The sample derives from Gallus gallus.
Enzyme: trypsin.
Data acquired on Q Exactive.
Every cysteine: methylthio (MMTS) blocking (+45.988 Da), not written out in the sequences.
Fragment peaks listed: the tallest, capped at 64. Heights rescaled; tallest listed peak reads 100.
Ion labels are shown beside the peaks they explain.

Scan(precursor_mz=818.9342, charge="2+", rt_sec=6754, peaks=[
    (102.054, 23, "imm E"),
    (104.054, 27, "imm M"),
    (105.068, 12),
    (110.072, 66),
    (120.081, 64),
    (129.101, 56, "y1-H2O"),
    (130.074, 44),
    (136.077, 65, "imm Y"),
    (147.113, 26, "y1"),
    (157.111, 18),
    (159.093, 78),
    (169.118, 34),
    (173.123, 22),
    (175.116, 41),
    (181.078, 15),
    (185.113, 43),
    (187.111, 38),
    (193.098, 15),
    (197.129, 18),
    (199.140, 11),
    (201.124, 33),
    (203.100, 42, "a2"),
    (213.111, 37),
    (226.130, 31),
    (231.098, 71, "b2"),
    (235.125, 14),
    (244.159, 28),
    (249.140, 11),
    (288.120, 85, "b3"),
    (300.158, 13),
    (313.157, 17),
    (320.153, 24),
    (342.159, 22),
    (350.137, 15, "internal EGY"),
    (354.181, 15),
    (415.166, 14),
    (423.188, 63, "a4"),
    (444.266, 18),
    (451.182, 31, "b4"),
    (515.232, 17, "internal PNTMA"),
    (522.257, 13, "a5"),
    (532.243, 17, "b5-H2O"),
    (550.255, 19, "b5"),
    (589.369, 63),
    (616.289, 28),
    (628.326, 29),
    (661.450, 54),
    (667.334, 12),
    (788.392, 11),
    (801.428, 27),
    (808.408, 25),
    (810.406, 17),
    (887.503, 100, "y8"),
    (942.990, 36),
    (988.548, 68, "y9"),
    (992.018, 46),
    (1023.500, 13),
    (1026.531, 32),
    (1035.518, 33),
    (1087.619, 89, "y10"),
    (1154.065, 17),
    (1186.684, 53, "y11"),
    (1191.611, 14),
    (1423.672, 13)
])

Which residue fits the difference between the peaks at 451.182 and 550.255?
Observed difference: 99.073. Matching residue: valine (V). Residue mass: 99.068.

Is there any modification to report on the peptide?
No, nothing to report.

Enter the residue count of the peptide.
It contains 15 residues.

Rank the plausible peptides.
TEGYVVTPNTMALLK
Probability: 0.99